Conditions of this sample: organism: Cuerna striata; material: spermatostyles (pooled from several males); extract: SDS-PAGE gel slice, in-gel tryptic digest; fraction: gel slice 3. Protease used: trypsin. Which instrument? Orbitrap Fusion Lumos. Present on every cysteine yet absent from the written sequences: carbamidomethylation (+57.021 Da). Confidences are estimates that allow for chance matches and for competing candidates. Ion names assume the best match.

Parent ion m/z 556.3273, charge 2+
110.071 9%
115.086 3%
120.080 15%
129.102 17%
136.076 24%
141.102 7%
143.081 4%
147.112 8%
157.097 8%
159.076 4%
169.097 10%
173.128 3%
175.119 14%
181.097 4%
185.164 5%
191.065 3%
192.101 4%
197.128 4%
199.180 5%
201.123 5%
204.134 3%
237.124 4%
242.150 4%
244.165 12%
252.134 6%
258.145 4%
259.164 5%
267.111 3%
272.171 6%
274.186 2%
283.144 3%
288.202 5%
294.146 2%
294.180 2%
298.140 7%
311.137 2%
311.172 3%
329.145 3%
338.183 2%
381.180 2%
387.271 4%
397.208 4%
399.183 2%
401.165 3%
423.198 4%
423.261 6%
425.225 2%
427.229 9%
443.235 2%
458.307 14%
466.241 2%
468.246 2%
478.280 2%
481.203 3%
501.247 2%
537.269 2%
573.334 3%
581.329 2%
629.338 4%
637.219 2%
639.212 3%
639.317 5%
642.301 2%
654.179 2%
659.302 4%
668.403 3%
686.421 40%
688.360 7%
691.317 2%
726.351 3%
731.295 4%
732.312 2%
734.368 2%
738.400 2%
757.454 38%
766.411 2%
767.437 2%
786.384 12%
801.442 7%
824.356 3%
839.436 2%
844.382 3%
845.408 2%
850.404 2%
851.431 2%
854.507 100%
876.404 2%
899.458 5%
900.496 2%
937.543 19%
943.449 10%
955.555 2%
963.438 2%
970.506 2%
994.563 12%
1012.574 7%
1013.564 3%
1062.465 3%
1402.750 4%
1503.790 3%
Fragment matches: 175.12 (y1 +R), 274.19 (y2 +V), 387.27 (y3 +L), 458.31 (y4 +A), 686.42 (y6 +EV), 757.45 (y7 +A), 854.51 (y8 +P), 955.56 (y9 +T), 478.28 (y9 2+), 1012.57 (y10 +G), 157.10 (b2 +VG), 258.15 (b3 +T), 937.54 (b10), 668.40 (y6-H2O), 994.56 (y10-H2O), 537.27 (b6-H2O), 129.10 (a2), 141.10 (PA-CO internal), 159.08 (GT internal), 169.10 (PA internal), 298.14 (PAE internal), 397.21 (PAEV internal), 399.18 (TPAE internal), 468.25 (PAEVA internal), 581.33 (PAEVAL internal)
Peptide: VGTPAEVALVR [very strong, 99%]
Elemental formula: C49H86N14O15; Share of listed intensity explained: 51%; Bond coverage: 9 of 10; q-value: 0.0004; From protein: Mitochondrial 2-oxoglutarate/malate carrier protein (g.40966, A0A1B6FLT0)